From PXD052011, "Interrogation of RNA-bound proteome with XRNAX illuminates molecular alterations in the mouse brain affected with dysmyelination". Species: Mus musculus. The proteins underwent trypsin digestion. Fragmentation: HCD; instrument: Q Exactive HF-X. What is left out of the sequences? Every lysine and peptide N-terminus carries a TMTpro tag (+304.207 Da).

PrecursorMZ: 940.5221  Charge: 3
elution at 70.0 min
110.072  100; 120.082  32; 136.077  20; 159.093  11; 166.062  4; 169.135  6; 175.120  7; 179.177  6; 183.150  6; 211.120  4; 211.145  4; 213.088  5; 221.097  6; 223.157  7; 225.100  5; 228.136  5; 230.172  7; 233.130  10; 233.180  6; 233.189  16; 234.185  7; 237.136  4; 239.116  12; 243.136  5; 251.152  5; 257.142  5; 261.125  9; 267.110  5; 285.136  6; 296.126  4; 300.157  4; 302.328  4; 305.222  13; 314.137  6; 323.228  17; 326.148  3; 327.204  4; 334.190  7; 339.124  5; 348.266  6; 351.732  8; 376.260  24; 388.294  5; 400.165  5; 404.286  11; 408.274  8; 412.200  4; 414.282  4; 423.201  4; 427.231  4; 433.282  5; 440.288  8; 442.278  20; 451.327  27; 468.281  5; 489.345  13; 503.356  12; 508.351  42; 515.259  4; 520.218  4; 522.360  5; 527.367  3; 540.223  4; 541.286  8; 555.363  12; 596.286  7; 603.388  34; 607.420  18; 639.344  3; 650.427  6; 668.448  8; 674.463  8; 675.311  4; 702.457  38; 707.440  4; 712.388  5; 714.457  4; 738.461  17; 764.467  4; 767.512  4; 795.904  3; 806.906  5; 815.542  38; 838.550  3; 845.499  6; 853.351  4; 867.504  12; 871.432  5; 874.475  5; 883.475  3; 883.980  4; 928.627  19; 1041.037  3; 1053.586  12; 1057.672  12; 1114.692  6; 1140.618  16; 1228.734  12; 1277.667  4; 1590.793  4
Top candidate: AINVLLEGNPDTHSWEMVGK via the M+1 peak (probable, 90%)
Mods: only the fixed ones; Order taken from the database: P10-T12
Labelled peaks: Imm-H at 110.07, Imm-W at 159.09, int(TH-CO) at 211.12, int(PD) at 213.09, int(HS) at 225.10, int(IN) at 228.14, int(TH) at 239.12, int(LE) at 243.14, int(PDT-H2O) at 296.13, int(LEG) at 300.16, int(PDT) at 314.14, int(THS) at 326.15, int(INV) at 327.20, a(1) at 348.27, b(1) at 376.26, y(1) at 451.33, b(2) at 489.35, y(2) at 508.35, b(3) at 603.39, y(3) at 607.42, y(8)++ at 639.34, a(4) at 674.46, b(4) at 702.46, y(4) at 738.46, y(11)++ at 795.90, b(5) at 815.54, y(5) at 867.50, b(14)-H2O++ at 874.48, b(14)++ at 883.48, b(14)++ M+1 at 883.98, b(6) at 928.63, b(16)++ at 1041.04, y(6) at 1053.59, b(7) at 1057.67, b(8) at 1114.69, y(7) at 1140.62, b(9) at 1228.73, y(8) at 1277.67, y(11) at 1590.79